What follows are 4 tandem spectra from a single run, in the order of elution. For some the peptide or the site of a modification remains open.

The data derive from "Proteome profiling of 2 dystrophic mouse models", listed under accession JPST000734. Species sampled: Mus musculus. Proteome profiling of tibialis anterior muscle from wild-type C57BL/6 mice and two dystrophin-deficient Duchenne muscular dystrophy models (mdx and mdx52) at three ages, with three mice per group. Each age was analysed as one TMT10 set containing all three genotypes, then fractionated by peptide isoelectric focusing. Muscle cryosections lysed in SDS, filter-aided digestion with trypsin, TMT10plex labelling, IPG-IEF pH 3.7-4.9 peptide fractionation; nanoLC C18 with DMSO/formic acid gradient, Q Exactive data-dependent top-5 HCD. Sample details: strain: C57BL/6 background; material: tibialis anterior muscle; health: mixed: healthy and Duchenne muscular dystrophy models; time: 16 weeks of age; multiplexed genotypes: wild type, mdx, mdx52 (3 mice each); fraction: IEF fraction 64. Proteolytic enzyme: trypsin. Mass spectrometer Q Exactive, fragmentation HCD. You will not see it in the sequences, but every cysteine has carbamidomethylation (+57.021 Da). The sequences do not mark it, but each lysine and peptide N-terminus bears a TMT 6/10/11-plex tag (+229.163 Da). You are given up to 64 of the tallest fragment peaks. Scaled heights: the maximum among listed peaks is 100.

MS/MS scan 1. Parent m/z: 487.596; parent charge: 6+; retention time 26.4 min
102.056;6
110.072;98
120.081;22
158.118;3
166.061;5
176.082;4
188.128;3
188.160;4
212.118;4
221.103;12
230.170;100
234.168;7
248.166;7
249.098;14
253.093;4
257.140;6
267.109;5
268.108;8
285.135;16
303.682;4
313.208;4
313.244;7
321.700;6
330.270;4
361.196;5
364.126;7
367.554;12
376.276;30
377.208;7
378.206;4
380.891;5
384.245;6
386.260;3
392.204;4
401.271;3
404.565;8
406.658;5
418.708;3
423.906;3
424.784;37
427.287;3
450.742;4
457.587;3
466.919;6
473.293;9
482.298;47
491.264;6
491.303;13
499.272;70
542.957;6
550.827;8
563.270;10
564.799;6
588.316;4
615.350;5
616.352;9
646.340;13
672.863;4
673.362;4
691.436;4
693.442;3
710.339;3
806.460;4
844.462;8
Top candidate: M[Oxidation]ADFHKEELDEHDKDK at M+1, 0.99
Peaks accounted for: 230.170 [cleaved tag] | 110.072 [imm H] | 499.272 [b3-CH4SO] | 482.298 [y4++] | 424.784 [y3++] | 376.276 [y1] | 120.081 [imm F] | 285.135 [internal FH] | 249.098 [internal EH-H2O] | 646.340 [b4-CH4SO] | 491.303 [y2] | 367.554 [y5+++] | 563.270 [b3] | 616.352 [internal KEE] | 473.293 [y2-H2O] | 550.827 [y5++] | 377.208 [b1] | 384.245 [b2-CH4SO] | 102.056 [imm E] | 257.140 [internal FH-CO] | 615.350 [y6++] | 267.109 [internal EH] | 253.093 [internal HD] | 588.316 [internal DKD] | 673.362 [y7++ isotope] | 672.863 [y7++] | 710.339 [b4]

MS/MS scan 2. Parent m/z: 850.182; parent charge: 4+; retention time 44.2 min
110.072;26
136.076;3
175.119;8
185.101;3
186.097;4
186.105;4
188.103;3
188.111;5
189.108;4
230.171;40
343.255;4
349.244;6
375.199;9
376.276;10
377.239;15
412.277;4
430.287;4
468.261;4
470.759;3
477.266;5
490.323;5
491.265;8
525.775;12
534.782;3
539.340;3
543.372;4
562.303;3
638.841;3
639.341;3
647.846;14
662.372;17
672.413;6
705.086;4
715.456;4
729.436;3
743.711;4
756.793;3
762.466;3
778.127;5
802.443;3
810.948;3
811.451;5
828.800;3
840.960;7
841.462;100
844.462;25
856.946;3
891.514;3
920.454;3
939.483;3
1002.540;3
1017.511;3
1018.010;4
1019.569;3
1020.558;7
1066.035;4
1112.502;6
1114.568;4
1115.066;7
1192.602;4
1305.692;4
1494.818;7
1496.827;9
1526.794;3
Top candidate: LSLEGDHSTPPSAYGSVKPYTNFDAER at M+1, 0.75; else other, 0.25
Peaks accounted for: 230.171 [cleaved tag] | 110.072 [imm H] | 844.462 [b6] | 525.775 [b8-H2O++] | 375.199 [y3] | 175.119 [y1] | 491.265 [b7++] | 1115.066 [y18++ isotope] | 672.413 [b4] | 1112.502 [y9] | 1066.035 [y17++] | 543.372 [b3] | 430.287 [b2] | 1018.010 [y16++ isotope] | 343.255 [b1] | 412.277 [b2-H2O] | 1114.568 [y18++] | 534.782 [b8++] | 136.076 [imm Y] | 856.946 [y13++] | 188.103 [y3++] | 729.436 [b5] | 1017.511 [y16++]

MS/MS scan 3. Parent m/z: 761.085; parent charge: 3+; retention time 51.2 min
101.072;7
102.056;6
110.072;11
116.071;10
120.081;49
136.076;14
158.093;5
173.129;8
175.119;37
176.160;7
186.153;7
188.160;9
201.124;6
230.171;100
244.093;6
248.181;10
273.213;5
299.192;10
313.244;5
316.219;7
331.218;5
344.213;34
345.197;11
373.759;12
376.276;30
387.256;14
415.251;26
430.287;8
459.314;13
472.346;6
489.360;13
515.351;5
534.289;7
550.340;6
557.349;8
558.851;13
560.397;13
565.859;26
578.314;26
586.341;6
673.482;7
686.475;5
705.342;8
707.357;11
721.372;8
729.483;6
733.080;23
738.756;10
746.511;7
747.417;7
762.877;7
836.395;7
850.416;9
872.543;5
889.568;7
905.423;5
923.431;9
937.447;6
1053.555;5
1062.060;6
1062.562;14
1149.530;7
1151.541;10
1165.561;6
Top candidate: NAYEESLDQLE[Methyl]TLKR, 0.90
Peaks accounted for: 230.171 [cleaved tag] | 175.119 [y1] | 344.213 [b1] | 565.859 [y7++] | 578.314 [b3] | 415.251 [b2] | 136.076 [imm Y] | 387.256 [a2] | 373.759 [y4++] | 707.357 [b4] | 1151.541 [b8] | 923.431 [b6] | 557.349 [y7-NH3++] | 836.395 [b5] | 316.219 [a1] | 889.568 [y5] | 101.072 [imm Q] | 746.511 [y4] | 729.483 [y4-NH3] | 102.056 [imm E] | 515.351 [y2-NH3] | 158.093 [y1-NH3] | 905.423 [b6-H2O] | 872.543 [y5-NH3]

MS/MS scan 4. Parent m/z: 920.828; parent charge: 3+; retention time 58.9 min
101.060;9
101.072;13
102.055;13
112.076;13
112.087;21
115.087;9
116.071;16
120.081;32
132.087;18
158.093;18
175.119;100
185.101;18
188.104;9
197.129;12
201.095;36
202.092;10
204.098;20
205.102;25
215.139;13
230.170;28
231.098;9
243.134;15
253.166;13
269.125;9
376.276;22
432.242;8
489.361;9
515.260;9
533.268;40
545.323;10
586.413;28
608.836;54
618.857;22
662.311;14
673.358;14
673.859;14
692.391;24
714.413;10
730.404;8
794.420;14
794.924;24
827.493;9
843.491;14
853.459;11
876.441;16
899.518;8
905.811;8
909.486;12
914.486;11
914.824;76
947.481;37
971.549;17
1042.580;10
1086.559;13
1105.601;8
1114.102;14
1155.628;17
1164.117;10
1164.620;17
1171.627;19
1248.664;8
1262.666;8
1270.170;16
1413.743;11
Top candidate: none found